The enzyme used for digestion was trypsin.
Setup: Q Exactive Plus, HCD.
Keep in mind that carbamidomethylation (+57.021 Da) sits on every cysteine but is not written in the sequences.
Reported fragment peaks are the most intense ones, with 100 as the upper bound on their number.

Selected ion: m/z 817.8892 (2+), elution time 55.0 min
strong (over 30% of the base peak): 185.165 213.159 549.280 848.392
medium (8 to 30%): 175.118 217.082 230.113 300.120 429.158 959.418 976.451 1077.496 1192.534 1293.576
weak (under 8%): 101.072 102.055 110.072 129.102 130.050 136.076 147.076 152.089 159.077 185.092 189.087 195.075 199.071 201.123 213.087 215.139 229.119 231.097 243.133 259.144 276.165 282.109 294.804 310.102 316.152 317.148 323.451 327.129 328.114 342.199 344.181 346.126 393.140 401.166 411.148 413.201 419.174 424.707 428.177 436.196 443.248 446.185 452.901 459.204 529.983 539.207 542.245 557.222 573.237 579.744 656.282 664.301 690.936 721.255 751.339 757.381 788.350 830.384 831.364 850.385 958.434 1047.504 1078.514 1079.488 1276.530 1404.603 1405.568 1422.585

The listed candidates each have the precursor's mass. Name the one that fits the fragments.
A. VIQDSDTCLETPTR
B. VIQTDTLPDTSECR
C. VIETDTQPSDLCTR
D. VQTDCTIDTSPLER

VIETDTQPSDLCTR, labeled C.

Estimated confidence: 99%
Annotation: Imm-Q (101.072), Imm-E (102.055), y1 (175.118), int PS (185.092), a2 (185.165), int TD-CO (189.087), int TD-H2O (199.071), int DL-CO (201.123), int ET-H2O (213.087), b2 (213.159), int IE-CO (215.139), int TD (217.082), int DL (229.119), int TQ (230.113), int ET (231.097), int IE (243.133), y2 (276.165), int PSD-H2O (282.109), int PSD (300.120), int SDL (316.152), int ETD-H2O (328.114), b3 (342.199), int IET (344.181), int ETD (346.126), int PSDL (413.201), y3-NH3 (419.174), int QPSD (428.177), y3 (436.196), b4 (443.248), int TDTQ (446.185), int IETD (459.204), y4 (549.280), y5 (664.301), y6 (751.339), y7-H2O (830.384), y7-NH3 (831.364), y7 (848.392), y8-H2O (958.434), y8-NH3 (959.418), y8 (976.451), y9 (1077.496), y10 (1192.534), y11 (1293.576), y12-H2O (1404.603)